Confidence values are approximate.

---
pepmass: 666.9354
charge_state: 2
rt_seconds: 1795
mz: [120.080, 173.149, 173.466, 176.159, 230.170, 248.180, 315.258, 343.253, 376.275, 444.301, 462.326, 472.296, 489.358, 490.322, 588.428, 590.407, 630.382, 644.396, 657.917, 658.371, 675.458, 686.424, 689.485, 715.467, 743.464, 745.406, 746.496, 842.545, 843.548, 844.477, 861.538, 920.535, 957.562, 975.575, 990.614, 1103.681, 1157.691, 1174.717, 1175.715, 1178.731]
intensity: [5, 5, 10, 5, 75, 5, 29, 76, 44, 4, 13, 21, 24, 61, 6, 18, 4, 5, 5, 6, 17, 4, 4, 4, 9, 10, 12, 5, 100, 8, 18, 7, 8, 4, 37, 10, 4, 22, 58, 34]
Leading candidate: (+229.16)-LFPGVTLK(+229.16) 99%
Modified residues: a TMT 6/10/11-plex tag on the N-terminus and a TMT 6/10/11-plex tag on K8; Monoisotopic mass: 1331.8583 Da; Matched intensity: 64%; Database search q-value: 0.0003; From protein: Btz domain-containing protein (CTHT_0062830, G0SE83); Measured neutral mass: 1331.856 Da; Order taken from the database: none
What each peak is:
120.080 imm. F
230.170 intact tag
315.258 a1
343.253 b1
376.275 y1
462.326 a2
489.358 y2
490.322 b2
590.407 y3
644.396 b4
715.467 a5
743.464 b5
746.496 y5
843.548 y6
990.614 y7

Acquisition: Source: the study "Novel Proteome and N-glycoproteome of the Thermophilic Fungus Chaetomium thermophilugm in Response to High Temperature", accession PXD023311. Species of origin: Thermochaetoides thermophila. Conditions of this sample: strain: CGMCC 3.17990; material: mycelium; medium: CCM medium; time: 3 days growth; temperature: 30, 50 and 55 °C mixed in one TMT set; fraction: 18. Digestion was done with trypsin. MS/MS on Q Exactive Plus, fragmentation by HCD.